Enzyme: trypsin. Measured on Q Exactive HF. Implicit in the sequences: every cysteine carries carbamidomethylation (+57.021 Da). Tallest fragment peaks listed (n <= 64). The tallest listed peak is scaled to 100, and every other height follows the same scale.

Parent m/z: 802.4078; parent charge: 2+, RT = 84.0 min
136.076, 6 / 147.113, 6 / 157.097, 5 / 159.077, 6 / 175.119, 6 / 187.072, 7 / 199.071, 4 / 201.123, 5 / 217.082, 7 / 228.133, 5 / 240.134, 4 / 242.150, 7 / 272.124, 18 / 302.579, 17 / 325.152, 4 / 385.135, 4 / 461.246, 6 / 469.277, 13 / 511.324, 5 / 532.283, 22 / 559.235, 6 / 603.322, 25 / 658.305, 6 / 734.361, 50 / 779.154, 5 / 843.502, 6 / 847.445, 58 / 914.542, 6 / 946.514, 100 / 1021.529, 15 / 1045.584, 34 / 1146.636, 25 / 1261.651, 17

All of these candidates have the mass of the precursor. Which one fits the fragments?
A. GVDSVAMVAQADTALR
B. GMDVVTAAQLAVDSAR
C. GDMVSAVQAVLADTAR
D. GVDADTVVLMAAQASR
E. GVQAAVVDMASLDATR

D, i.e. GVDADTVVLMAAQASR. The b and y ion matches total 3 for A, 1 for B, 1 for C, 14 for D and 2 for E.

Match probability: 99%
Fragment ions:
175.119  y(1)
461.246  y(4)
532.283  y(5)
603.322  y(6)
734.361  y(7)
847.445  y(8)
946.514  y(9)
1045.584  y(10)
1146.636  y(11)
1261.651  y(12)
157.097  b(2)
272.124  b(3)
559.235  b(6)
658.305  b(7)
325.152  b(4)-H2O
159.077  int. AS
187.072  int. DA
199.071  int. DT-H2O
201.123  int. TV
217.082  int. DT